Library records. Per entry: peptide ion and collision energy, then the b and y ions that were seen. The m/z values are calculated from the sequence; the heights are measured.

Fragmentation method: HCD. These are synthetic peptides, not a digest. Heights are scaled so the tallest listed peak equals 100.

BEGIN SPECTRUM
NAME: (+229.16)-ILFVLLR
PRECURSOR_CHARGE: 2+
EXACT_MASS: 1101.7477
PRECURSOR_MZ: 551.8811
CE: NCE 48
#m/z,height,annotation
815.559,5.0,b5
760.508,13.0,y6
702.475,43.0,b4
647.424,9.0,y5
603.407,97.0,b3
500.355,6.0,y4
456.338,73.0,b2
401.287,9.0,y3
343.254,49.0,b1
288.203,12.0,y2
175.119,100.0,y1
END SPECTRUM

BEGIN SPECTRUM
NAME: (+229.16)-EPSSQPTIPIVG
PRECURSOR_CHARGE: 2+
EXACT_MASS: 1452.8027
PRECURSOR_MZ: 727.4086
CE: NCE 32
#m/z,height,annotation
1279.710,4.0,b10
1069.573,100.0,b8
956.489,58.0,b7
855.441,3.0,b6
758.388,87.0,b5
696.429,2.0,y7
630.330,10.0,b4
543.298,7.0,b3
498.329,1.0,y5
456.266,1.0,b2
385.245,46.0,y4
359.213,10.0,b1
288.192,2.0,y3
175.108,8.0,y2
END SPECTRUM

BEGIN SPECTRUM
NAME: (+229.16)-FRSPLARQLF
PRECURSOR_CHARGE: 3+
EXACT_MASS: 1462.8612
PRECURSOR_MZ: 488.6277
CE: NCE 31
#m/z,height,annotation
931.536,34.1,y8
901.546,6.8,b6
844.504,100.0,y7
747.451,34.1,y6
649.898,4.5,b9 2+
634.367,84.1,y5
620.372,4.5,b3
593.356,6.8,b8 2+
563.330,20.5,y4
544.322,6.8,y9 2+
529.327,70.5,b7 2+
451.276,22.7,b6 2+
422.756,9.1,y7 2+
415.758,13.6,b5 2+
377.239,11.4,b1
310.690,43.2,b3 2+
279.170,9.1,y2
267.173,81.8,b2 2+
166.086,61.4,y1
END SPECTRUM

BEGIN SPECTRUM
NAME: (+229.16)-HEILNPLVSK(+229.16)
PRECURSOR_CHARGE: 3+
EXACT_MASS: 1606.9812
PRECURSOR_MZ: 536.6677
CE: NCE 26
#m/z,height,annotation
1046.620,3.0,b7
886.556,2.0,y6
836.483,63.0,b5
772.513,20.0,y5
722.440,18.0,b4
675.460,11.0,y4
616.864,1.0,b9 2+
609.356,16.0,b3
573.348,3.0,b8 2+
562.376,100.0,y3
523.813,17.0,b7 2+
496.272,8.0,b2
467.271,78.0,b6 2+
463.308,86.0,y2
443.782,4.0,y6 2+
418.745,88.0,b5 2+
386.760,38.0,y5 2+
376.276,15.0,y1
367.229,2.0,b1
361.724,11.0,b4 2+
305.182,7.0,b3 2+
281.692,2.0,y3 2+
248.639,1.0,b2 2+
END SPECTRUM

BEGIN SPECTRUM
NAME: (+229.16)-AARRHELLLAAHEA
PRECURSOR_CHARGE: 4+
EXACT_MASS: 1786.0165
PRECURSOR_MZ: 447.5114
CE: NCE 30
#m/z,height,annotation
716.441,48.0,b11 2+
680.922,30.0,b10 2+
645.404,7.0,b9 2+
611.315,3.0,y6
588.862,4.0,b8 2+
532.320,1.0,b7 2+
523.649,10.0,b12 3+
498.231,3.0,y5
477.963,100.0,b11 3+
475.778,1.0,b6 2+
454.284,45.0,b10 3+
430.605,14.0,b9 3+
427.194,1.0,y4
419.245,3.0,y8 2+
392.910,9.0,b8 3+
356.156,6.0,y3
355.216,3.0,b7 3+
342.727,3.0,b4 2+
317.521,11.0,b6 3+
274.507,2.0,b5 3+
219.098,2.0,y2
END SPECTRUM